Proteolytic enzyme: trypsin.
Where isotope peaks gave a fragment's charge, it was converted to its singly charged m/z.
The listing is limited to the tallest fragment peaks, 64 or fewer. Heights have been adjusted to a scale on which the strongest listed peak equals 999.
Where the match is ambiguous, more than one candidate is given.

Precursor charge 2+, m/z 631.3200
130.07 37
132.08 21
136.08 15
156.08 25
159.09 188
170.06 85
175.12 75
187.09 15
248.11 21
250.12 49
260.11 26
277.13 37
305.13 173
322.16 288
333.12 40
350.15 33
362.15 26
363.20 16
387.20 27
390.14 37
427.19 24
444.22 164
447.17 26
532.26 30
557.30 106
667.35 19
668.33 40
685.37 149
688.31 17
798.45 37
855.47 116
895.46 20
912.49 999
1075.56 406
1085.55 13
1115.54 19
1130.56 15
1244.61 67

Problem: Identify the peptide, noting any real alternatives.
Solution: WYGGIQLGPDR (prob. 0.99)

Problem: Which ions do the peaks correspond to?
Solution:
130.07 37 ?
132.08 21 ?
136.08 15 immonium Y
156.08 25 ?
159.09 188 immonium W
170.06 85 ?
175.12 75 y1+
187.09 15 ?
248.11 21 ?
250.12 49 ?
260.11 26 ?
277.13 37 ?
305.13 173 ?
322.16 288 a2+
333.12 40 ?
350.15 33 b2+
362.15 26 ?
363.20 16 ?
387.20 27 y3+
390.14 37 ?
427.19 24 y4-NH3+
444.22 164 y4+
447.17 26 ?
532.26 30 ?
557.30 106 y5+
667.35 19 y6-H2O+
668.33 40 y6-NH3+
685.37 149 y6+
688.31 17 b6-NH3+
798.45 37 y7+
855.47 116 y8+
895.46 20 y9-NH3+
912.49 999 y9+
1075.56 406 y10+
1085.55 13 ?
1115.54 19 ?
1130.56 15 ?
1244.61 67 ?

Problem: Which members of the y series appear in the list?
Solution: y1, y3, y4, y5, y6, y7, y8, y9 and y10.

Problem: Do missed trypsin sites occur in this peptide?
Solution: Missed sites: 0.

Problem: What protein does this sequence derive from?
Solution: LOW QUALITY PROTEIN: structure-specific endonuclease subunit SLX4 (LOC118279141, A0A9R0DW87, Spodoptera frugiperda), residues 1401 to 1411 (other genes whose proteins hold it: 3).

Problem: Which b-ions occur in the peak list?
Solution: b2.